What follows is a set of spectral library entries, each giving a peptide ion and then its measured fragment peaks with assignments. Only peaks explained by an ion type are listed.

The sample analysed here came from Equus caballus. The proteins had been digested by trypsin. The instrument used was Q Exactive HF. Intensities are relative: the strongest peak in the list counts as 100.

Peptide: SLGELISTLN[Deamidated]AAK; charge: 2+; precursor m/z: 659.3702
143.118 : 7 <int. LG-CO>
147.113 : 17 <y1>
171.113 : 13 <int. LG>
173.129 : 100 <a2>
187.072 : 11 <int. GE>
201.124 : 62 <b2>
218.150 : 13 <y2>
258.145 : 10 <b3>
289.187 : 34 <y3>
300.156 : 29 <int. LGE>
369.179 : 11 <b4-H2O>
387.189 : 14 <b4>
404.215 : 42 <y4>
705.379 : 42 <y7>
818.462 : 12 <y8>
931.543 : 9 <y9>
Conf.: confident

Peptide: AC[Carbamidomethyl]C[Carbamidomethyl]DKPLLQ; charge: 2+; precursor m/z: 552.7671
130.050 : 84 <y1-NH3>
133.043 : 64 <immonium C(cam)>
147.077 : 100 <y1>
204.080 : 28 <a2>
232.075 : 48 <b2>
243.134 : 5 <y2-NH3>
260.161 : 39 <y2>
324.228 : 27 <int. PLL>
392.106 : 5 <b3>
404.160 : 15 <int. C[Carbamidomethyl]DK>
452.323 : 13 <int. KPLL>
470.298 : 41 <y4>
598.391 : 12 <y5>
713.418 : 5 <y6>
845.362 : 6 <b7>
873.452 : 25 <y7>
958.447 : 6 <b8>
Conf.: fairly confident

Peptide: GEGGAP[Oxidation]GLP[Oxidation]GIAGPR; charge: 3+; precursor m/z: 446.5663
158.092 : 10 <y1-NH3>
159.077 : 24 <a2>
175.119 : 45 <y1>
187.072 : 22 <b2>
244.094 : 7 <b3>
255.146 : 21 <y2-NH3>
272.172 : 47 <y2>
284.161 : 27 <int. P[Oxidation]GL>
312.168 : 13 <y3-NH3>
329.194 : 35 <y3>
342.196 : 6 <y7^2>
383.203 : 5 <y4-NH3>
400.231 : 75 <y4>
513.314 : 22 <y5>
514.224 : 11 <a7>
524.211 : 5 <b7-H2O>
542.223 : 7 <b7>
570.338 : 58 <y6>
683.384 : 100 <y7>
779.438 : 12 <y8-NH3>
853.491 : 4 <y9>
966.532 : 4 <y10>
Conf.: fairly confident